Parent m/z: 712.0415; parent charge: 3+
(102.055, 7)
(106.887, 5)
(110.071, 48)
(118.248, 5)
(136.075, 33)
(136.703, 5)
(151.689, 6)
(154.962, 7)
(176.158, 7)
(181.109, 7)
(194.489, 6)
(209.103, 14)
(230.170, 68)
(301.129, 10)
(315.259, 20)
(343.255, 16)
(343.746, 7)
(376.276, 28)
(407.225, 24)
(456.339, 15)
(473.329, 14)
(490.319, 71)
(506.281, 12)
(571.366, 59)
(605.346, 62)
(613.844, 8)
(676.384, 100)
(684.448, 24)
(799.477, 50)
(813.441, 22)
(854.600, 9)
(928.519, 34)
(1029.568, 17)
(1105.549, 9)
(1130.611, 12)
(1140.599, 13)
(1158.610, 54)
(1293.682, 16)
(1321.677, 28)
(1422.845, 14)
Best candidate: [+229.1629]-LLDIDETEYHADGGK[+229.1629] - 0.99
Modifications: a TMT 6/10/11-plex tag on the N-terminus and a TMT 6/10/11-plex tag on K15
Chemical formula: C88[13C]8H150N20[15N]2O32
Calculated mass: 2133.0996 Da
Bonds covered: 13 of 14
Measured neutral mass: 2133.103 Da
Ion assignments: {"102.055": "imm. E", "110.071": "imm. H", "136.075": "imm. Y", "181.109": "internal HA-CO", "209.103": "internal HA", "230.170": "whole tag", "301.129": "internal YH", "315.259": "a1", "343.255": "b1", "376.276": "y1", "407.225": "y6^2+", "456.339": "b2", "490.319": "y3", "571.366": "b3", "605.346": "y4", "676.384": "y5", "684.448": "b4", "799.477": "b5", "813.441": "y6", "928.519": "b6", "1029.568": "b7", "1105.549": "y8", "1130.611": "a8", "1140.599": "b8-H2O", "1158.610": "b8", "1293.682": "a9", "1321.677": "b9"}

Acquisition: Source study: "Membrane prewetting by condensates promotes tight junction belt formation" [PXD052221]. The origin of the sample is Canis lupus familiaris. Sample details: strain: MDCK-II. Digest: trypsin. MS used: Orbitrap Fusion Lumos.